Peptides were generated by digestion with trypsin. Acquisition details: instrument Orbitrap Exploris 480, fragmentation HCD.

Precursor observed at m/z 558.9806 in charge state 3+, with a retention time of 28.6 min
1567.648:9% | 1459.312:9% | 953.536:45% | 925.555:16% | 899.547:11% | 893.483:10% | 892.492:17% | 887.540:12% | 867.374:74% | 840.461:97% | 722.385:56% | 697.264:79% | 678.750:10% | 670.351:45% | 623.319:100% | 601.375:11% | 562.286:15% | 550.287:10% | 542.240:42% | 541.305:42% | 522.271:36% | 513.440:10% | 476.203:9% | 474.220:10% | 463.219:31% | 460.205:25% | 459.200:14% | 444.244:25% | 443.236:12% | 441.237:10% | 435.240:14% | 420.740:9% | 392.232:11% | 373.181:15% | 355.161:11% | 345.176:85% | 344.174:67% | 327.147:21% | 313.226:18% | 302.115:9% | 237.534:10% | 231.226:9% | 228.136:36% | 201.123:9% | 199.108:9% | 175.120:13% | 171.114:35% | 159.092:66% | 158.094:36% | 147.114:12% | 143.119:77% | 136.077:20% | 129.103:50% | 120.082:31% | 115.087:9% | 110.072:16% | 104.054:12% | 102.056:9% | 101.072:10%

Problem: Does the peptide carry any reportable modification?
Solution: Negative.

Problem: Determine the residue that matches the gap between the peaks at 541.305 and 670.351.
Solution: Gap of 129.046 observed, consistent with residue mass 129.043 for glutamate (E).

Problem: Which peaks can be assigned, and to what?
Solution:
102.056 imm E
136.077 imm Y
158.094 y_1-NH3+
175.120 y_1+
420.740 b_8++
435.240 y_3+
522.271 y_4+
541.305 b_5+
623.319 y_5+
670.351 b_6+
722.385 y_6+
840.461 b_8+
892.492 y_8+
925.555 a_9+
953.536 b_9+

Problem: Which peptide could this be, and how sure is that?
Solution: RLAAEELGLVTSPYR
Reliability: 99%